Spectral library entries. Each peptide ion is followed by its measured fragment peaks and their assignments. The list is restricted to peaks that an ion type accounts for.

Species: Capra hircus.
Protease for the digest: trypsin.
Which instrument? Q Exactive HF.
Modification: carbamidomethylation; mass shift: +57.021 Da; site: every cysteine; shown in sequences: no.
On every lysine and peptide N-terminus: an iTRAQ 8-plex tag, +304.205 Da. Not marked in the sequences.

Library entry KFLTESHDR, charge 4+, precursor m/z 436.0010
369.2562; 100% [b1++]
110.0714; 43% [immonium H]
175.1190; 39% [y1+]
442.7914; 33% [b2++]
514.2339; 18% [y4+]
744.3260; 12% [y6+]
214.1056; 12% [y3++]
290.1472; 12% [y2+]
643.2758; 11% [y5+]
225.0984; 10% [SH internal]
427.2036; 9% [y3+]
102.0553; 7% [immonium E]
625.2724; 6% [y5-H2O+]
253.0934; 5% [HD internal]
540.8534; 5% [b4-H2O++]
158.0928; 4% [y1-NH3+]
497.2117; 4% [y4-NH3+]
499.3330; 4% [b3++]
112.0870; 3% [immonium R-NH3]
410.1828; 3% [y3-NH3+]
Probability correct: 99%

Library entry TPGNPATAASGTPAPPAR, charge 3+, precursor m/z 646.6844
674.3726; 100% [b4+]
406.2577; 51% [b1+]
608.3528; 49% [y6+]
252.1346; 41% [PAT-H2O internal]
423.2355; 29% [y4-NH3+]
440.2621; 23% [y4+]
853.4530; 20% [y9+]
766.4237; 20% [y8+]
269.1244; 18% [PGN internal]
169.0972; 17% [PA internal]
141.1023; 16% [PA-CO internal]
924.4859; 15% [y10+]
175.1192; 14% [y1+]
305.2106; 10% [whole tag]
1096.5825; 10% [y12+]
343.2112; 10% [y3+]
906.4836; 9% [y10-H2O+]
835.4474; 9% [y9-H2O+]
560.3305; 8% [b3+]
995.5266; 8% [y11+]
173.0920; 8% [AT internal]
656.3638; 7% [b4-H2O+]
326.1824; 7% [y3-NH3+]
511.3000; 7% [y5+]
220.6350; 7% [y4++]
657.3491; 6% [b4-NH3+]
270.1468; 6% [PAT internal]
304.6821; 6% [y6++]
748.4053; 5% [y8-H2O+]
709.3990; 5% [y7+]
Probability correct: 99%